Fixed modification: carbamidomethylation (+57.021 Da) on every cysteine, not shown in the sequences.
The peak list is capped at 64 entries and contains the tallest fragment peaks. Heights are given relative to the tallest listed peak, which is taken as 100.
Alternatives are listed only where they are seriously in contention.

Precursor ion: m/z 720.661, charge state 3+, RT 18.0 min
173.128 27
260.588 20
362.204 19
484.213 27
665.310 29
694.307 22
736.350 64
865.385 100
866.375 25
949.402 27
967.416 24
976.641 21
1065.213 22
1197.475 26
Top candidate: GEEHLQGSEQSIEASESSQK
Match confidence: 0.90
PTMs: none
Calculated mass: 2158.9614 Da
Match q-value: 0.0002
Observed mass: 2158.961 Da
Assignments: 362.204 (y3) | 665.310 (y6) | 736.350 (y7) | 865.385 (y8) | 694.307 (b6) | 967.416 (b9) | 484.213 (b9++) | 949.402 (b9-H2O)

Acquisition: Sample conditions: organism: Plasmodium falciparum. Digest: trypsin. Fragmentation method: HCD.